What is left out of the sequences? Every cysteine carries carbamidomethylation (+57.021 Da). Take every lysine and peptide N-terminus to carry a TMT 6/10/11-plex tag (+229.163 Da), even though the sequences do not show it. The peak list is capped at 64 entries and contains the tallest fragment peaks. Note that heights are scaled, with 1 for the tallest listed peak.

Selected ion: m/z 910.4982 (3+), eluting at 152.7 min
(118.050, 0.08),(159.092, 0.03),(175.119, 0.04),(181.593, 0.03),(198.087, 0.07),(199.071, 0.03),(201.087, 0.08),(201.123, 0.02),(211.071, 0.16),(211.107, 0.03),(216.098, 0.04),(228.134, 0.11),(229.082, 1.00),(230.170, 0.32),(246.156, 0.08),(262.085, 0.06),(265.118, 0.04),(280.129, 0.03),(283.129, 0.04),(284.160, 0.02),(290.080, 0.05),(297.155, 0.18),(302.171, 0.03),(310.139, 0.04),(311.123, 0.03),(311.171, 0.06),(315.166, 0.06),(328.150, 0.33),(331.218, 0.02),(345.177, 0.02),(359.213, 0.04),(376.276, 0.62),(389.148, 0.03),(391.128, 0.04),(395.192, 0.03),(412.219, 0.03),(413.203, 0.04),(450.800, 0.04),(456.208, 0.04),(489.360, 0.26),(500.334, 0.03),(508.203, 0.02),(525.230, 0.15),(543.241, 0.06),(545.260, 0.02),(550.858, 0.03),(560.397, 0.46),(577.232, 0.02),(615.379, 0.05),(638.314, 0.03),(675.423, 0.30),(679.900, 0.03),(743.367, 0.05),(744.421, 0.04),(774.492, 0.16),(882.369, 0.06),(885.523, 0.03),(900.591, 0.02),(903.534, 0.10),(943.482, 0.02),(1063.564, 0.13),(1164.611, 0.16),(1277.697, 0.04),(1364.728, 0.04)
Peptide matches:
  KLAEVTEEEWLSIPEVGDAR, 0.90
Mods: only the fixed ones
Explained intensity: 12%
Backbone bonds with an ion: 10 of 19
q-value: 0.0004
Observed mass: 2728.473 Da
Order not shown by the fragments: K1-E4, W10-L11, S12-I13, P14-D18
Ion assignments:
- y1, 175.119
- y2, 246.156
- y7, 743.367
- y9, 943.482
- b4, 900.591
- b4^2+, 450.800
- b5^2+, 500.334
- b6^2+, 550.858
- b7^2+, 615.379
- b8^2+, 679.900
- b9^2+, 744.421
- imm. W, 159.092
- intact tag, 230.170

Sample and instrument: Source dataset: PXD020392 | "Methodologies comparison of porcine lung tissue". Source organism: Sus scrofa domesticus. The sample: material: lung tissue; tmt mix: control and hydrogen sulfide inhalation lung samples; fraction: fraction 4. Cleavage enzyme: trypsin. Setup: Orbitrap Fusion Lumos, HCD.